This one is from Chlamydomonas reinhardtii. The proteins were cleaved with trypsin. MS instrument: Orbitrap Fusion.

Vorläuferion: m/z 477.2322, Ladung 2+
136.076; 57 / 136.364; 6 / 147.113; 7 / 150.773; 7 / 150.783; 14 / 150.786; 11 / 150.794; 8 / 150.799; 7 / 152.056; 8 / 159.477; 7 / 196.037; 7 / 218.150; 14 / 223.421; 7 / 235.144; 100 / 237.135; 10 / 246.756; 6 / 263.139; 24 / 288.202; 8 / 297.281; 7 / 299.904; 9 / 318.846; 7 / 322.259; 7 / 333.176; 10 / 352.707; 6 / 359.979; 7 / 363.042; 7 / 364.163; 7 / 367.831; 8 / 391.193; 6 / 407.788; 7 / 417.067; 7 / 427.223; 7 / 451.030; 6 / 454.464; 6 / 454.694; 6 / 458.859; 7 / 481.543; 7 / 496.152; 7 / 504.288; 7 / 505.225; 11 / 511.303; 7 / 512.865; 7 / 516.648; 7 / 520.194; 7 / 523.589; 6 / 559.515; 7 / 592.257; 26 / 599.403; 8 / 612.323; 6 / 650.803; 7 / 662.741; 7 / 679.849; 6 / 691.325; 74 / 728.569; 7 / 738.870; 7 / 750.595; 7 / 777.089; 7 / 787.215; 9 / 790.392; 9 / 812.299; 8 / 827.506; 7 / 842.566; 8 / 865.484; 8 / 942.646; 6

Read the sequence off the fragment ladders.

Precursor m/z 477.2322, charge 2+, neutral mass 952.450 Da.

y series read C-terminus first; origin at water plus a proton (19.018):
y1 147.113: +128.095 = K
y2 218.150: +71.037 = A
y3 333.176: +115.026 = D
y5 505.225: +172.049 = a gap that fits D + G (order open)
y6 592.257: +87.032 = S
y7 691.325: +99.068 = V
y8 790.392: +99.067 = V
The last y ion falls 163.07 short of MH+, which corresponds to Y

Combined: YVVS[172.049 Da]DAK. These steps give only the mass of each gap.

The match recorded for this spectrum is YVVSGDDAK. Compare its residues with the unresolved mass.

GD weighs 172.048, for the gap of 172.049.
The whole peptide comes to 952.450 Da, against 952.450 measured.

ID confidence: 99%
Ion assignments: 136.076 imm. Y, 147.113 y1, 218.150 y2, 235.144 a2, 263.139 b2, 333.176 y3, 505.225 y5, 592.257 y6, 691.325 y7, 790.392 y8